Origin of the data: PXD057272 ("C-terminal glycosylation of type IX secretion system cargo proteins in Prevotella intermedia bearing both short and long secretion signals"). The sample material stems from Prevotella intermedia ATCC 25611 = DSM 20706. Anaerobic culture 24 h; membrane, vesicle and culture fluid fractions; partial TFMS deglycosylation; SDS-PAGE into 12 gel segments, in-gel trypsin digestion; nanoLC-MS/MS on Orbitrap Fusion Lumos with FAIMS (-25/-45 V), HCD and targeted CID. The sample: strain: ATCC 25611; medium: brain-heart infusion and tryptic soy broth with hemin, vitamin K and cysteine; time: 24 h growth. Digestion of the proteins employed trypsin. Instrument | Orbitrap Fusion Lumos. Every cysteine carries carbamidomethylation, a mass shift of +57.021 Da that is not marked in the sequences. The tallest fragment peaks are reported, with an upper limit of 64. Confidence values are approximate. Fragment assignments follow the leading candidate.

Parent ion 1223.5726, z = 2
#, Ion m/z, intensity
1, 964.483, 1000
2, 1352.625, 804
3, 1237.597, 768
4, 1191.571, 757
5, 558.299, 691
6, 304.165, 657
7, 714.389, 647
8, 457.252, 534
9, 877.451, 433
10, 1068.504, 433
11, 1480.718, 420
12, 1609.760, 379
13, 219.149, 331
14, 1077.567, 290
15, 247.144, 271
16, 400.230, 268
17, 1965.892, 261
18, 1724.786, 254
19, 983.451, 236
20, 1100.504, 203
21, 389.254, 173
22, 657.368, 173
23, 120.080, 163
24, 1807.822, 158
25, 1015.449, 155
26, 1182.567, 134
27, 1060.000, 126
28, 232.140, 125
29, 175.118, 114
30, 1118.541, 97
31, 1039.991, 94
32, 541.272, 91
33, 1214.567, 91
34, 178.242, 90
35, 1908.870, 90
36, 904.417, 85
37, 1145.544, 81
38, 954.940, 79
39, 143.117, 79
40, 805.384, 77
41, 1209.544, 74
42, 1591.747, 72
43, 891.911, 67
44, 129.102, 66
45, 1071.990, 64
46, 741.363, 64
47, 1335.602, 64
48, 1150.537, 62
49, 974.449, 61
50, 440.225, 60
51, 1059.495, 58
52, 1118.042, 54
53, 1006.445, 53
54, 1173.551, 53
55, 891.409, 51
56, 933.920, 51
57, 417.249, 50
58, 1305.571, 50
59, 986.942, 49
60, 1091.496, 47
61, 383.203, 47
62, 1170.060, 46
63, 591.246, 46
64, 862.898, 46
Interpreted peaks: 175.118: y1+ +R | 232.140: y2+ +G | 400.230: y4+ +PA | 457.252: y5+ +G | 558.299: y6+ +T | 657.368: y7+ +V | 714.389: y8+ +G | 877.451: y9+ +Y | 964.483: y10+ +S | 1077.567: y11+ +I | 1237.597: y12+ +C | 1352.625: y13+ +D | 1480.718: y14+ +K | 1609.760: y15+ +E | 805.384: y15++ | 1724.786: y16+ +D | 862.898: y16++ | 986.942: y18++ +TM[+15.9949] | 1015.449: y19++ +G | 1071.990: y20++ +I | 1100.504: y21++ +G | 247.144: b2+ +FV | 304.165: b3+ +G | 417.249: b4+ +I | 1209.544: b11+ | 383.203: y4-NH3+ | 440.225: y5-NH3+ | 541.272: y6-NH3+ | 1335.602: y13-NH3+ | 1591.747: y15-H2O+ | 1807.822: y17-CH4SO+ | 1908.870: y18-CH4SO+ | 954.940: y18-CH4SO++ | 1965.892: y19-CH4SO+ | 983.451: y19-CH4SO++ | 1006.445: y19-H2O++ | 1039.991: y20-CH4SO++ | 1068.504: y21-CH4SO++ | 1091.496: y21-H2O++ | 1145.544: b11-CH4SO+ | 1305.571: b12-CH4SO+ | 219.149: a2+ | 389.254: a4+ | 1191.571: precursor-CH4SO++ | 1214.567: precursor-H2O++ | 120.080: F immonium
Leading candidate: FVGIGTM[+15.9949]DEKDCISYGVTGPAGR (confidence 0.99)
PTMs: oxidation on M7
Theoretical neutral mass: 2445.1304 Da
Mass error: +0.1 ppm
Intensity explained: 90%
Cleavages seen: 19 of 22
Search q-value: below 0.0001
Precursor neutral mass: 2445.131 Da